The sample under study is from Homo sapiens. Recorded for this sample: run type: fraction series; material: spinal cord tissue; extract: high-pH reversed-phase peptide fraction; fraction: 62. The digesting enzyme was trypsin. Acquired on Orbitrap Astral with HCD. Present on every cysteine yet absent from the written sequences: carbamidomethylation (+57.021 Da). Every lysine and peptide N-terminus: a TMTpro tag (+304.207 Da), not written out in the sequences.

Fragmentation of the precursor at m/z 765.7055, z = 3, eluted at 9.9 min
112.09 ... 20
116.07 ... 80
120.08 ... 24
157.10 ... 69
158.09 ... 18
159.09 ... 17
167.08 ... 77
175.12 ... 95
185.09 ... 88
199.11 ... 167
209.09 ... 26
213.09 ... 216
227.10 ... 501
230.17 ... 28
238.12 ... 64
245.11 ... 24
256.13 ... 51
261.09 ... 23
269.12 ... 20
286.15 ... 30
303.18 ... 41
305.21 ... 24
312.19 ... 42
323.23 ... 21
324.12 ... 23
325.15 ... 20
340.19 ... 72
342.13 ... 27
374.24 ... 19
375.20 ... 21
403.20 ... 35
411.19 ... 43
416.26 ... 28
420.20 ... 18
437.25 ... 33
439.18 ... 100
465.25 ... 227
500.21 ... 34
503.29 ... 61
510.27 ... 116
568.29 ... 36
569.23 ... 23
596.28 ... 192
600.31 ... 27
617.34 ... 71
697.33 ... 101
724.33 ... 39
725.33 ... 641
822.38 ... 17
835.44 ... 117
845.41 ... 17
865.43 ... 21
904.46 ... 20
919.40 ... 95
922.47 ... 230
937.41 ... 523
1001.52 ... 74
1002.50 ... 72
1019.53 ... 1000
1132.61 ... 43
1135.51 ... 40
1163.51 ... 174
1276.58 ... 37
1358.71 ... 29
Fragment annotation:
y_1	175.12
y_2	303.18
y_3	416.26
y_4	503.29
y_5	617.34
y_7	835.44
y_8	922.47
y_9	1019.53
y_9++	510.27
y_10	1132.61
y_12	1358.71
b_1	465.25
b_2	596.28
b_3	725.33
b_4	822.38
b_5	937.41
b_7	1163.51
b_8	1276.58
y_1-NH3	158.09
y_2-NH3	286.15
y_5-NH3	600.31
y_8-H2O	904.46
y_9-H2O	1001.52
y_9-NH3	1002.50
b_5-H2O	919.40
a_1	437.25
a_2	568.29
a_3	697.33
a_7	1135.51
int(PS-CO)	157.10
int(PS-H2O)	167.08
int(PS)	185.09
int(EP-CO)	199.11
int(EP-H2O)	209.09
int(PD)	213.09
int(EP)	227.10
int(PSA-H2O)	238.12
int(PSA)	256.13
int(ME)	261.09
int(EPD-H2O)	324.12
int(PEI)	340.19
int(EPD)	342.13
int(PSAF)	403.20
int(EPDP)	439.18
imm. R-NH3	112.09
imm. F	120.08
intact tag	305.21
Assignment: CMEPDPEIPSAFNSLQR
How sure: 99%
Mods: only the fixed ones
Precursor mass error: -2.1 ppm
Residues the ladder does not order: P6-E7, A11-F12